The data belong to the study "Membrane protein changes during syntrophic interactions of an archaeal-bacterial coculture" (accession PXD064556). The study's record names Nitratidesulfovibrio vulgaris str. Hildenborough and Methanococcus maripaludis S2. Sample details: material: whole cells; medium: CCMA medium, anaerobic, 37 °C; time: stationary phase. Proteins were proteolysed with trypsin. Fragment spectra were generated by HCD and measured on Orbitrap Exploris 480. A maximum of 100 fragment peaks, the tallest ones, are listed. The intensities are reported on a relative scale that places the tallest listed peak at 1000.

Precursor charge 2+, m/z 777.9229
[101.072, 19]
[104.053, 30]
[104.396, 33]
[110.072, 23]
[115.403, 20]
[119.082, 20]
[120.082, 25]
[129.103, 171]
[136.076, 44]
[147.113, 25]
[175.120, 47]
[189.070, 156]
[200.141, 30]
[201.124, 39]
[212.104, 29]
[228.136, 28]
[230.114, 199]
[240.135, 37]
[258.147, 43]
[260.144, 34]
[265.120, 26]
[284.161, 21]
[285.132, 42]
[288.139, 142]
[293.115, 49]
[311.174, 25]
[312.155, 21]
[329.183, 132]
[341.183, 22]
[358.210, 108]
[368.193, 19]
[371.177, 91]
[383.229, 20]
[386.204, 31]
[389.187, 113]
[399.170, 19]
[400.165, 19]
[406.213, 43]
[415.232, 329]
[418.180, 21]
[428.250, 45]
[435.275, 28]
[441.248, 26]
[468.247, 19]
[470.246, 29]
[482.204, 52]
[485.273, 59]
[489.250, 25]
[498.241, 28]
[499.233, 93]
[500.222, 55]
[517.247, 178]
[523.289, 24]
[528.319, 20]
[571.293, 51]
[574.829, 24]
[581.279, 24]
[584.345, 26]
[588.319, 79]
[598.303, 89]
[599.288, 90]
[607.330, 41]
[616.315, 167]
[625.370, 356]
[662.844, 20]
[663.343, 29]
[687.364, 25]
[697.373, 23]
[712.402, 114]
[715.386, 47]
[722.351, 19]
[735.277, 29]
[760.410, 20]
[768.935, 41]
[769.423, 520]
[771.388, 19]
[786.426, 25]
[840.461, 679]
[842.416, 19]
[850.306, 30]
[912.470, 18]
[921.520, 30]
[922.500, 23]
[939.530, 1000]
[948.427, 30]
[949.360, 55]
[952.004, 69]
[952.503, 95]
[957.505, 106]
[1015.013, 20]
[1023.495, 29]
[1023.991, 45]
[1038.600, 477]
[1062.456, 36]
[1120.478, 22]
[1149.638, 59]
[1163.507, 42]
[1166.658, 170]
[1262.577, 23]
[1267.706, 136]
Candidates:
- MGVTQVVAGSPIGPNK	99%
PTMs: none; Chemical formula: C67H115N19O21S; Precursor mass error: +4.9 ppm; Matched intensity: 79%; Residues the ladder does not order: M1-G2, P14-N15
Interpreted peaks: immonium Q at 101.072, immonium M at 104.053, y1-H2O at 129.103, y1 at 147.113, b2 at 189.070, internal QV-CO at 200.141, internal VT at 201.124, internal PN at 212.104, internal QV at 228.136, internal TQ at 230.114, internal GVT-H2O at 240.135, internal GVT at 258.147, a3 at 260.144, b3 at 288.139, internal VTQ-H2O at 311.174, internal VTQ at 329.183, y3-NH3 at 341.183, y3 at 358.210, b4-H2O at 371.177, internal GVTQ at 386.204, b4 at 389.187, y4 at 415.232, internal VTQV at 428.250, a5 at 489.250, b5-H2O at 499.233, b5-NH3 at 500.222, b5 at 517.247, y5 at 528.319, y12-H2O++ at 574.829, a6 at 588.319, b6-H2O at 598.303, b6-NH3 at 599.288, b6 at 616.315, y6 at 625.370, b7-H2O at 697.373, y7 at 712.402, b7 at 715.386, y8 at 769.423, b8 at 786.426, y9 at 840.461, b10-H2O at 912.470, y10-H2O at 921.520, y10-NH3 at 922.500, y10 at 939.530, y11 at 1038.600, y12-NH3 at 1149.638, y12 at 1166.658, y13 at 1267.706